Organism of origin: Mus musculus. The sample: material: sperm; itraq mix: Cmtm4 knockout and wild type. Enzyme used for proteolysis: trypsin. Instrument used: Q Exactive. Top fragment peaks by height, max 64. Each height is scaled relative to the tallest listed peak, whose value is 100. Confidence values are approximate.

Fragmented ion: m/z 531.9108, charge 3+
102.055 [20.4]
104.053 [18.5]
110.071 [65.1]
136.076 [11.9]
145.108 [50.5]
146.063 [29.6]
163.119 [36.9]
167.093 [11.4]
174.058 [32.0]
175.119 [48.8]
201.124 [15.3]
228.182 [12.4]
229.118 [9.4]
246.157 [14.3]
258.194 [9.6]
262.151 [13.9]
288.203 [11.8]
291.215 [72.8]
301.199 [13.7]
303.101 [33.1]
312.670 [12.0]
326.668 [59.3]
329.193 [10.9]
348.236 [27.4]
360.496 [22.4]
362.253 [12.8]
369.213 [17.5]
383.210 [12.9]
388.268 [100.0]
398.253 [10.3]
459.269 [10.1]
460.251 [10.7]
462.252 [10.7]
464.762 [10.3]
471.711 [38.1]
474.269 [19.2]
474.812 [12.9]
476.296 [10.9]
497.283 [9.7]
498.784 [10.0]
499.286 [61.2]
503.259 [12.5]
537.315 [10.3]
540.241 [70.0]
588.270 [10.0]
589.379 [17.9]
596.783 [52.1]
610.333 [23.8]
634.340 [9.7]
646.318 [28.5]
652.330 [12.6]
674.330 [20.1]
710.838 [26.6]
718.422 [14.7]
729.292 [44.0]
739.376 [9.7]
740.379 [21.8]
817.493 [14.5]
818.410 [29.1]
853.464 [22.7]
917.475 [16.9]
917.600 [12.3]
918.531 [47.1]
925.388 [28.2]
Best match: [Acetyl]-MEVIHGRPHC[Carbamidomethyl]C[Carbamidomethyl]R
Reliability: very high
Modified residues: acetylation on the N-terminus, carbamidomethylation on C10 and carbamidomethylation on C11
Monoisotopic mass: 1592.7123 Da
Mass error: -1.1 ppm
Intensity explained: 35%
Bond coverage: 7 of 11
Protein match: Sperm-associated microtubule inner protein 4 (Spmip4, Q9D5Y0)
Protein positions: 1-12
Taxon: Mus musculus
Neutral mass: 1592.711 Da
Residues the ladder does not order: G6-R7, P8-C11
Annotated peaks:
| m/z | ion |
|---|---|
| 540.24 | y8++ |
| 110.07 | imm. H |
| 596.78 | y9++ |
| 175.12 | y1+ |
| 729.29 | y5+ |
| 471.71 | y7++ |
| 303.10 | b2+ |
| 174.06 | b1+ |
| 146.06 | a1+ |
| 646.32 | y10++ |
| 925.39 | y7-NH3+ |
| 710.84 | y11++ |
| 102.06 | imm. E |
| 104.05 | imm. M |
| 588.27 | y9-NH3++ |